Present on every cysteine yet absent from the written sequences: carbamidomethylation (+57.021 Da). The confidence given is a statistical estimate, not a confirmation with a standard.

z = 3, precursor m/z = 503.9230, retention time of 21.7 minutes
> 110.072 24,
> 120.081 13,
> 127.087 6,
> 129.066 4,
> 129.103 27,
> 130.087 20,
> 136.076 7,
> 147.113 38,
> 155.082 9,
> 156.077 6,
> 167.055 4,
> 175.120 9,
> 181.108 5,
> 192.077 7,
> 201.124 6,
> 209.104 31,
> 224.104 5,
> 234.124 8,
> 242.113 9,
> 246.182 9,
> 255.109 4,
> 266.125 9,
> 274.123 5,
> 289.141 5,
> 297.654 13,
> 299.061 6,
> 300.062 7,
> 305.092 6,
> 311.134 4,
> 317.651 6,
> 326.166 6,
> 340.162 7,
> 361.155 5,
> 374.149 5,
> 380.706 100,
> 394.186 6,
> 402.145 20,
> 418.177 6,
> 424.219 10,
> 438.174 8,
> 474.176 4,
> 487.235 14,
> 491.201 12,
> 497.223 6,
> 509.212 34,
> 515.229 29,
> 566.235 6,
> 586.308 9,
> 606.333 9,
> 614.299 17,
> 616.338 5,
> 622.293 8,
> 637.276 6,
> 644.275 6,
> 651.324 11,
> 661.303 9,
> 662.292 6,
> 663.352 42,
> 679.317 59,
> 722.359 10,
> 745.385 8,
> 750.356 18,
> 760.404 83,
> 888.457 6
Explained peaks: y7 2+ (380.706) | y7 (760.404) | b7 (679.317) | y6 (663.352) | y1 (147.113) | b5 (509.212) | b2 (209.104) | int PGSCL (515.229) | y1-H2O (129.103) | immonium H (110.072) | y1-NH3 (130.087) | int PGSC (402.145) | b8 (750.356) | int PGSCLV (614.299) | b5-H2O (491.201) | a7 (651.324) | a8 (722.359) | y2 (246.182) | y5 (606.333) | b7-H2O (661.303) | int PGS (242.113) | b3 (266.125) | int PG (155.082) | b6 (622.293) | int HGQD (438.174) | b7 2+ (340.162) | int GSC (305.092) | int PG-CO (127.087) | b4 (394.186) | b7-NH3 (662.292) | int GSCL (418.177) | y9 (888.457) | a2 (181.108) | int SCL (361.155) | int CL (274.123) | int PGS-H2O (224.104) | b5 2+ (255.109) | int GA (129.066)
Peptide: AHGQDLGAPGSCLVK (0.99)
Modified residues: only the fixed ones | Elemental formula: C63H104N20O21S | Theoretical neutral mass: 1508.7406 Da | Error: +4.4 ppm | Intensity explained: 79% | Backbone bonds with an ion: 11 of 14 | Precursor neutral mass: 1508.747 Da

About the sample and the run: Digestion: trypsin. Note that the instrument was Q Exactive HF.